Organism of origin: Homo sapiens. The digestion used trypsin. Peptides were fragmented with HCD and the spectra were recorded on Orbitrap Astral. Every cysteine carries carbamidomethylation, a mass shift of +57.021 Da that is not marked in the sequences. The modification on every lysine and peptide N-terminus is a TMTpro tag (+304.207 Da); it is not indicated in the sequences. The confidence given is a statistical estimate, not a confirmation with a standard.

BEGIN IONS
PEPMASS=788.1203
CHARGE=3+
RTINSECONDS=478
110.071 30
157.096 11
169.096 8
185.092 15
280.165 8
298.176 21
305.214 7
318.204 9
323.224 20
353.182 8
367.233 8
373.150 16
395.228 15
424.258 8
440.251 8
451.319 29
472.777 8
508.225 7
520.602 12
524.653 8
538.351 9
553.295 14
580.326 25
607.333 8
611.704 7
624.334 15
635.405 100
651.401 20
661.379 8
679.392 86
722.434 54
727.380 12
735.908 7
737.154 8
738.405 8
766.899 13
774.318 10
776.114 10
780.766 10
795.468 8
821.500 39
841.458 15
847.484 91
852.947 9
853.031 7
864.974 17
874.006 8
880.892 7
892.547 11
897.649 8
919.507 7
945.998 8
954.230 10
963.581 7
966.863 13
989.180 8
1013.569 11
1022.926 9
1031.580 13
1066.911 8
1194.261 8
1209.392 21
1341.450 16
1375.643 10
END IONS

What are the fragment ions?
635.405 → y3
847.484 → b6
679.392 → b4
722.434 → y4
821.500 → y5
451.319 → y1
580.326 → b3
298.176 → internal-TVP
651.401 → a4
395.228 → internal-PSPL
185.092 → internal-PS
553.295 → internal-PSPLSA
1031.580 → b8
157.096 → internal-PS-CO
892.547 → y6
1013.569 → b8-H2O
318.204 → y3^2
538.351 → y2
280.165 → internal-TVP-H2O
353.182 → internal-PAPS
661.379 → b4-H2O
169.096 → internal-PA
440.251 → internal-PLSAA
963.581 → y7
305.214 → whole tag

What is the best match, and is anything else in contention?
- SSTVPAPSPLSAAAVSPSK, 0.99

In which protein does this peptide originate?
Reticulon-4 (RTN4, Q9NQC3), residues 114 to 132.